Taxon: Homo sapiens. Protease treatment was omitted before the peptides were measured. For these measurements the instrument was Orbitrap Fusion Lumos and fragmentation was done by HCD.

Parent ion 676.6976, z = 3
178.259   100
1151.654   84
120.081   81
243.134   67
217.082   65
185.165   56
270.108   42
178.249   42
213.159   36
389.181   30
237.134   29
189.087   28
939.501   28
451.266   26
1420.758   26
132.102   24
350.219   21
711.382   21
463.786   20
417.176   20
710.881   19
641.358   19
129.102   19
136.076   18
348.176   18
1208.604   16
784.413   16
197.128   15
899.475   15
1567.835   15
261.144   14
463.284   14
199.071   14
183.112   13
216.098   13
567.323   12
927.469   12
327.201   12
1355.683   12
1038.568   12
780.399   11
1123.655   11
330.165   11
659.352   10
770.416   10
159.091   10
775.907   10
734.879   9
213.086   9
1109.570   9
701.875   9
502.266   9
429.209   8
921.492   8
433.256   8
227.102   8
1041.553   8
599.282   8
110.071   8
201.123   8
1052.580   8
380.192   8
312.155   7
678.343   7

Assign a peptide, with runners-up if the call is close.
IVNTNVPRASVPDGFLSEL
Confidence: almost certain

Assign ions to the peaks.
  120.081 imm F
  132.102 y_1
  183.112 LS-H2O internal
  185.165 a_2
  189.087 SE-CO internal
  197.128 VP internal
  199.071 SE-H2O internal
  201.123 LS internal
  213.086 PD internal
  213.159 b_2
  216.098 NT internal
  217.082 SE internal
  243.134 y_2-H2O
  261.144 y_2
  270.108 PDG internal
  312.155 VPD internal
  327.201 b_3
  330.165 y_3-H2O
  348.176 y_3
  417.176 PDGF internal
  429.209 VNTN internal
  567.323 b_11-H2O²⁺
  641.358 b_6
  701.875 b_14-H2O²⁺
  710.881 b_14²⁺
  711.382 b_14²⁺ isotope
  775.907 b_15-NH3²⁺
  784.413 b_15²⁺
  1052.580 b_10
  1123.655 a_11
  1151.654 b_11
  1420.758 b_14
  1567.835 b_15

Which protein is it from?
Macrophage migration inhibitory factor (MIF, P14174), residues 5 to 23.

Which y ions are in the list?
y1, y2 and y3.